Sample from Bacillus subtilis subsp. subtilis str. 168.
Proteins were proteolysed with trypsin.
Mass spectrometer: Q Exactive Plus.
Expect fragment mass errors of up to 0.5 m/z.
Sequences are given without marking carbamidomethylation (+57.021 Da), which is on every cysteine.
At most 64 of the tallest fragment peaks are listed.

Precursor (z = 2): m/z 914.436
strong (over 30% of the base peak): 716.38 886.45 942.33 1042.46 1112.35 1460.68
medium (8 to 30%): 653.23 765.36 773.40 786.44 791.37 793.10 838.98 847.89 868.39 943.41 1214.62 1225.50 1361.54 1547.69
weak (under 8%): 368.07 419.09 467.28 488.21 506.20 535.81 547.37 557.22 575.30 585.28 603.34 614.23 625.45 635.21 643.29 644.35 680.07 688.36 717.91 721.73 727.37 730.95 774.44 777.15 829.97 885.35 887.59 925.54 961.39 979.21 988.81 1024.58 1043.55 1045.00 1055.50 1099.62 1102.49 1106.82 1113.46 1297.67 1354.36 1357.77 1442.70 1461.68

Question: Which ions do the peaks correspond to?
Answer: 368.07 = y3, 467.28 = y4, 614.23 = y5, 786.44 = y7, 885.35 = y8, 942.33 = y9, 1055.50 = y10, 1112.35 = y11, 1225.50 = y12, 603.34 = b5, 716.38 = b6, 773.40 = b7, 886.45 = b8, 1042.46 = b10, 1099.62 = b11, 1214.62 = b12, 1361.54 = b13, 1460.68 = b14, 1547.69 = b15, 847.89 = b16++, 585.28 = b5-H2O, 868.39 = b8-H2O, 925.54 = b9-H2O, 1442.70 = b14-H2O, 765.36 = b15-H2O++, 838.98 = b16-H2O++, 575.30 = a5, 688.36 = a6, 774.44 = b7 M+1, 887.59 = b8 M+1, 1043.55 = b10 M+1, 1113.46 = y11 M+1, 1461.68 = b14 M+1

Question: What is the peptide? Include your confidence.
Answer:
- KDTEELGIGVGDFVSFD (confident, 99%)

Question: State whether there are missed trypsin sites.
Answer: Cleavage did not occur after K1; the total is 1.

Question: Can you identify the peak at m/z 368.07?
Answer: The ion y3 gives the peak at m/z 368.07; it corresponds to the last 3 residues (SFD), charge 1+.